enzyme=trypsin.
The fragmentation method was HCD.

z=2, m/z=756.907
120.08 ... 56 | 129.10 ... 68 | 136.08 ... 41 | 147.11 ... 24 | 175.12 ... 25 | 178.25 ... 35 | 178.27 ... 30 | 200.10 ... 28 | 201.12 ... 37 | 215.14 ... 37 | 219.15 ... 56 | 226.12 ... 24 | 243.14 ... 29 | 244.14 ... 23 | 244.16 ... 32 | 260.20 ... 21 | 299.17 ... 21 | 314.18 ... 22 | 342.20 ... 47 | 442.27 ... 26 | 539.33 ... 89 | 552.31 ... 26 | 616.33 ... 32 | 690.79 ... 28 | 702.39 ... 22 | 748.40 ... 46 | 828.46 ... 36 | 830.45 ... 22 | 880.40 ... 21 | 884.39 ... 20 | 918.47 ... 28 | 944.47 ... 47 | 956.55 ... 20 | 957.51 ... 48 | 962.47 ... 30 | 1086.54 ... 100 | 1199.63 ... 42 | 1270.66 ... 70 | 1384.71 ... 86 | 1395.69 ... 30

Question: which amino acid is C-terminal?
R (arginine).

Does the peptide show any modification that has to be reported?
Negative.

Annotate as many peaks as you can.
immonium Y (136.08) | y1 (175.12) | internal-TL (215.14) | b2-NH3 (226.12) | internal-NAL (299.17) | b3 (314.18) | y4 (552.31) | p-NH3++ (748.40) | y6 (828.46) | b8-NH3 (944.47) | y8 (1086.54) | y9 (1199.63) | y10 (1270.66) | y11 (1384.71)

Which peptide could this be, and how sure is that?
1) KNALEEYIYTLR 99%

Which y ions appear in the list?
y1, y4, y6, y8, y9, y10 and y11.

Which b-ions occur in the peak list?
b3.

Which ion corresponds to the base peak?
The ion observed at m/z 1086.54 is y8. It represents the last 8 residues (EEYIYTLR), charge 1+.

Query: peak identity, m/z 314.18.
m/z 314.18 corresponds to b3, i.e. the first 3 residues (KNA), charge 1+.